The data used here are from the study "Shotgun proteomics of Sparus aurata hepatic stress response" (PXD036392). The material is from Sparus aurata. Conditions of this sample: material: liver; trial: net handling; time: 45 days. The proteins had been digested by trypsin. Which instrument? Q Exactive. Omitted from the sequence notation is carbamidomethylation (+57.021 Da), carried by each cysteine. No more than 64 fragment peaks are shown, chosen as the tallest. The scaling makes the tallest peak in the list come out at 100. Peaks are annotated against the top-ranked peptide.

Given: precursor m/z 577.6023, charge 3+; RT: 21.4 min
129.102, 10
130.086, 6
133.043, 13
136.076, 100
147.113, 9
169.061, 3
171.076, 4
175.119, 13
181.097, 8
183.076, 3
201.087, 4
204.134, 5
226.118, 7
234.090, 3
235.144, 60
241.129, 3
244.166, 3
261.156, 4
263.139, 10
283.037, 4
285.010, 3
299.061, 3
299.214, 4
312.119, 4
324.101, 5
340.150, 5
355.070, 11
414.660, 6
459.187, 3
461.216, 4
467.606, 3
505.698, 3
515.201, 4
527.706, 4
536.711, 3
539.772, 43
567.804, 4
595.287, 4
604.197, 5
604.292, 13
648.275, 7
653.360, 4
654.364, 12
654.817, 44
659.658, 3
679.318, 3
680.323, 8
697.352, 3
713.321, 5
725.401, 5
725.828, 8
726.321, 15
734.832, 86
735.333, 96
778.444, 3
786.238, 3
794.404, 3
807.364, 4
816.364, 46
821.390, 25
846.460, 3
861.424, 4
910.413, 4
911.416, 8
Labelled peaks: 133.043 is imm C(cam), 136.076 is imm Y, 175.119 is y1, 235.144 is a2, 263.139 is b2, 324.101 is YC internal, 539.772 is y9++, 595.287 is y10-H2O++, 604.292 is y10++, 654.817 is y11++, 725.828 is y12-H2O++, 726.321 is b12-H2O++, 734.832 is y12++, 735.333 is b12++, 807.364 is y13-H2O++, 816.364 is y13++, 821.390 is y7, 910.413 is b7
Peptide call: VYCTETRPYNQGSR
Match confidence: near certain
Molecular formula: C72H111N23O25S
Calculated mass: 1729.7842 Da
Error: +0.5 ppm
Cleavages seen: 8 of 13
Residues whose order the peaks leave open: T6-R7, P8-G12